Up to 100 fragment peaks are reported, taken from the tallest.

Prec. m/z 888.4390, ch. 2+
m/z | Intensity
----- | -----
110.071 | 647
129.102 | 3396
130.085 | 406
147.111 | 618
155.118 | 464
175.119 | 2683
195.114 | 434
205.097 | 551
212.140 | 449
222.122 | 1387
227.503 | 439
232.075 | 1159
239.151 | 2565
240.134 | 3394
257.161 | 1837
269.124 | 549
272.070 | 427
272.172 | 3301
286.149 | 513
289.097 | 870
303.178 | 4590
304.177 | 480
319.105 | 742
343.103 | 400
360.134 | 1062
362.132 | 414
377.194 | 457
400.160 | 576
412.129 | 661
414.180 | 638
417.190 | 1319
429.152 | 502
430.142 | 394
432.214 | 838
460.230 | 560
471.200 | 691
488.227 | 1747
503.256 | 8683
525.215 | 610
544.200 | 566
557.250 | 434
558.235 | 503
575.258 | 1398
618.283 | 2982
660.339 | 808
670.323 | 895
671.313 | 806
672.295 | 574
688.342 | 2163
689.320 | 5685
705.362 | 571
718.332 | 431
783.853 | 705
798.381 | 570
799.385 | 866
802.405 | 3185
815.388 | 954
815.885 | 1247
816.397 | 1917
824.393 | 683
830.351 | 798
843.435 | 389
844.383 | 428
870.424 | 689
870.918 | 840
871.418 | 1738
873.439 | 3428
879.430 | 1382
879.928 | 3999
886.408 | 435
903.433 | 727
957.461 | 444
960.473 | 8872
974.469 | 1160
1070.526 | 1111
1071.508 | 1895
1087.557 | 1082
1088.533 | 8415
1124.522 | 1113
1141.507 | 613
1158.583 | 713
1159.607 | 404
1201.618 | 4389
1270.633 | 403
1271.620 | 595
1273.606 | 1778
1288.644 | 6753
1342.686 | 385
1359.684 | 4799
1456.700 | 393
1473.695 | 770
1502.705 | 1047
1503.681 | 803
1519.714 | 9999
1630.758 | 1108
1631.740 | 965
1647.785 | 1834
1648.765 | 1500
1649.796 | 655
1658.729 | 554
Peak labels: 175.119 (y1+); 303.178 (y2+); 432.214 (y3+); 503.256 (y4+); 618.283 (y5+); 689.320 (y6+); 802.405 (y7+); 873.439 (y8+); 960.473 (y9+); 1088.533 (y10+); 1201.618 (y11+); 1288.644 (y12+); 1359.684 (y13+); 1519.714 (y14+); 1647.785 (y15+); 824.393 (y15++); 257.161 (b2+); 417.190 (b3+); 488.227 (b4+); 575.258 (b5+); 688.342 (b6+); 816.397 (b7+); 903.433 (b8+); 974.469 (b9+); 1087.557 (b10+); 1158.583 (b11+); 1273.606 (b12+); 1473.695 (b14+); 286.149 (y2-NH3+); 672.295 (y6-NH3+); 1071.508 (y10-NH3+); 1270.633 (y12-H2O+); 1271.620 (y12-NH3+); 1502.705 (y14-NH3+); 1630.758 (y15-NH3+); 815.388 (y15-H2O++); 815.885 (y15-NH3++); 239.151 (b2-H2O+); 240.134 (b2-NH3+); 400.160 (b3-NH3+); 471.200 (b4-NH3+); 557.250 (b5-H2O+); 558.235 (b5-NH3+); 670.323 (b6-H2O+); 671.313 (b6-NH3+); 798.381 (b7-H2O+); 799.385 (b7-NH3+); 886.408 (b8-NH3+); 1070.526 (b10-NH3+); 460.230 (a4+); 879.430 (precursor-H2O++); 879.928 (precursor-NH3++); 232.075 (internal C[+57.0215]A); 289.097 (internal QC[+57.0215]); 319.105 (internal C[+57.0215]AS); 360.134 (internal QC[+57.0215]A)
Match: KQC[+57.0215]ASLQSAIADAEQR
Confidence in the match: near certain
Alternatives: none close
Modified residues: carbamidomethylation on C3 | Mass error: +0.1 ppm | Backbone bonds with an ion: 15 of 15 | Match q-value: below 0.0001 | Neutral mass: 1774.863 Da | Residues the ladder does not order: none

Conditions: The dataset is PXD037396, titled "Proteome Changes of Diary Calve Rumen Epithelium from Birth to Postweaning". Source organism: Bos taurus. Recorded for this sample: strain: Holstein; material: rumen epithelium. Digestion was done with trypsin. The fragmentation method was HCD, and the measurements were made on Q Exactive HF.